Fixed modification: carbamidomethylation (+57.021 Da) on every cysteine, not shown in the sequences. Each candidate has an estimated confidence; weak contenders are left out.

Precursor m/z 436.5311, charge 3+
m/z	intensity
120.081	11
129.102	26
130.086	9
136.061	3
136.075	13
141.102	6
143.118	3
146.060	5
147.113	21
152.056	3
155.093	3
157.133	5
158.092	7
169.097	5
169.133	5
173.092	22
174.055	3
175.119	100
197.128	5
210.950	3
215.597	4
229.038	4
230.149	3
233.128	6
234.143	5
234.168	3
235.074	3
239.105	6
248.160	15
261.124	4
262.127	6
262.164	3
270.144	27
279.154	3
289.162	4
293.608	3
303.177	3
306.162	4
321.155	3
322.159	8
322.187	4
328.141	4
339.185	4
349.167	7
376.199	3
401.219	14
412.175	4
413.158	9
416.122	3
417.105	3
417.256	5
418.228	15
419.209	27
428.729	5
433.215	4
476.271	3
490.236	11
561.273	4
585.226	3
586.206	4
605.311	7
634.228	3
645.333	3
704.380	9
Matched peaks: 175.12 is y1 | 289.16 is y3 | 433.22 is y5 | 490.24 is y6 | 561.27 is y7 | 634.23 is b5 | 158.09 is y1-NH3 | 120.08 is imm. F
Match: M(+15.99)FHDSLAGGSGGR (99%)
Mods: oxidation on M1 | Molecular formula: C53H82N18O19S | Calculated monoisotopic mass: 1306.5724 Da | Mass error: -0.7 ppm | Bonds covered: 6 of 12 | Protein: Integrator complex subunit 5 (INTS5, Q6P9B9) | Location: 316-328 | Organism: Homo sapiens

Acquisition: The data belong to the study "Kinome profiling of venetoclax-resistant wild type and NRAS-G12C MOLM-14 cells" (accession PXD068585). Source organism: Homo sapiens. Digestion: trypsin. Acquisition details: instrument Q Exactive HF, fragmentation HCD.